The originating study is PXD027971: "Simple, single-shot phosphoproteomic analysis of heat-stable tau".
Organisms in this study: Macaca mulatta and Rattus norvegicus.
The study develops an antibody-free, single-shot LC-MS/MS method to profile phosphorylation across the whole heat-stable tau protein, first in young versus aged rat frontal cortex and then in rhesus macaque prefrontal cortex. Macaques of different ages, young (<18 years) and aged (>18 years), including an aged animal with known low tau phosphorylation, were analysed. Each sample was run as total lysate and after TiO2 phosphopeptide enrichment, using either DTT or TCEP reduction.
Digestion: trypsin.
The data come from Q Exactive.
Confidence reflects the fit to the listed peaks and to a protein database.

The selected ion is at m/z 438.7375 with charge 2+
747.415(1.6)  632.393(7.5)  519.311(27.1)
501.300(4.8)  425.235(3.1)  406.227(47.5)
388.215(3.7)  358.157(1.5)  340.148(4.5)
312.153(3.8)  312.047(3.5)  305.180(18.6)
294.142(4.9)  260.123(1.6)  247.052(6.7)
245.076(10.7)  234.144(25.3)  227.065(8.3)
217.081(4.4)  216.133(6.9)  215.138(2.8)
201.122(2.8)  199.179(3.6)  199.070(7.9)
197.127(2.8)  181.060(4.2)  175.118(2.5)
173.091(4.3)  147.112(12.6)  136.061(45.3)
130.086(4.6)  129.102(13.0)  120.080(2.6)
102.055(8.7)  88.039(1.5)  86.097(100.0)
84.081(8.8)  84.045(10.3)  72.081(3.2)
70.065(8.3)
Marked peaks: 147.112 [y1 +K]; 234.144 [y2 +S]; 305.180 [y3 +A]; 406.227 [y4 +T]; 519.311 [y5 +L]; 632.393 [y6 +L]; 747.415 [y7 +D]; 245.076 [b2 +ED]; 358.157 [b3 +L]; 129.102 [y1-H2O]; 130.086 [y1-NH3]; 216.133 [y2-H2O]; 388.215 [y4-H2O]; 501.300 [y5-H2O]; 227.065 [b2-H2O]; 340.148 [b3-H2O]; 102.055 [a1]; 217.081 [a2]; 173.091 [int. TA]; 197.127 [int. LT-H2O]; 215.138 [int. LT]; 260.123 [int. TAS]; 84.045 [imm. E-H2O]; 84.081 [imm. K-NH3]; 86.097 [imm. L/I]; 88.039 [imm. D]
Likeliest peptide: EDLLTASK, probability 0.99
PTMs: none; Share of listed intensity explained: 77%; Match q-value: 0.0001; Precursor neutral mass: 875.460 Da; Residues whose order the peaks leave open: none